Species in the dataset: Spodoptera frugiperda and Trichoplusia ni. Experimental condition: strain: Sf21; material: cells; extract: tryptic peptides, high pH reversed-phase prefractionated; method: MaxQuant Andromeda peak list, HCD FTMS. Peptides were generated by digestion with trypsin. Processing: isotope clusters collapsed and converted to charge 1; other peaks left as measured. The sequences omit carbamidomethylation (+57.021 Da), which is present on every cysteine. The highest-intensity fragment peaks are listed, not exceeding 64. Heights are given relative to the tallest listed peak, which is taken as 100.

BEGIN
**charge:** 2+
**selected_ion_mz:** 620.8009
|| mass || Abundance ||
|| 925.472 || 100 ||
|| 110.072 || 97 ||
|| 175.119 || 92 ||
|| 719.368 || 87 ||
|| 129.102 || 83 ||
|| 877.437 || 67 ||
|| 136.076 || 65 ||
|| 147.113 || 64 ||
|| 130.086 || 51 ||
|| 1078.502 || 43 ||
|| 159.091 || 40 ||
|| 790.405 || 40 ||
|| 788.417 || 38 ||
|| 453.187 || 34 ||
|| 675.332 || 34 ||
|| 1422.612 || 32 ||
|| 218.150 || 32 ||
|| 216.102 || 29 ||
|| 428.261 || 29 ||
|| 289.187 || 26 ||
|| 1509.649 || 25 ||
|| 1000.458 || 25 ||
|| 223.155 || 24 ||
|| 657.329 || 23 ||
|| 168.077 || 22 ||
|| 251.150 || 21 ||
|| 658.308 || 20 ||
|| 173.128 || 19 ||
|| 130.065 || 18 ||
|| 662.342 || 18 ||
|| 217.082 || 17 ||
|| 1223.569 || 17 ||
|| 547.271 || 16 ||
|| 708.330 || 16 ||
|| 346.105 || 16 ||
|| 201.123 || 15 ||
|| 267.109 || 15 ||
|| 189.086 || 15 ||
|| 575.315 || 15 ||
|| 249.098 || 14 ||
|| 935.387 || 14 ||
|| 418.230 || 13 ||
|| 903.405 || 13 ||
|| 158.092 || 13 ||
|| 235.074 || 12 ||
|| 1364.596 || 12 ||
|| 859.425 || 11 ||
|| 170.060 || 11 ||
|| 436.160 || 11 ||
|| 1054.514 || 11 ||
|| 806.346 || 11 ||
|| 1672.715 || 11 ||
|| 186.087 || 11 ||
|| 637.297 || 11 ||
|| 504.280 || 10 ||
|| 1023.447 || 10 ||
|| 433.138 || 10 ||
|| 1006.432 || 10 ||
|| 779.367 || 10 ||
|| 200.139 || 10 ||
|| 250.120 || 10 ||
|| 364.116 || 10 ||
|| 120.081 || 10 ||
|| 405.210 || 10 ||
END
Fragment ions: {"147.113": "y1 +K", "218.150": "y2 +A", "289.187": "y3 +A", "418.230": "y4 +E", "547.271": "y5 +E", "675.332": "y6 +Q", "788.417": "y7 +I", "925.472": "y8 +H", "1054.514": "y9 +E", "453.187": "b3 +WEH", "1023.447": "b8", "129.102": "y1-H2O", "130.086": "y1-NH3", "200.139": "y2-H2O", "201.123": "y2-NH3", "658.308": "y6-NH3", "806.346": "b6-NH3", "935.387": "b7-NH3", "1006.432": "b8-NH3", "110.072": "immonium H", "159.091": "immonium W"}
Candidate: WEHIQEEAAK
Est. probability: 99%
Precursor mass error: -0.9 ppm; Backbone bonds with an ion: 9 of 9; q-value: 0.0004; Peptide ends: one end was not made by the enzyme; Order not shown by the fragments: none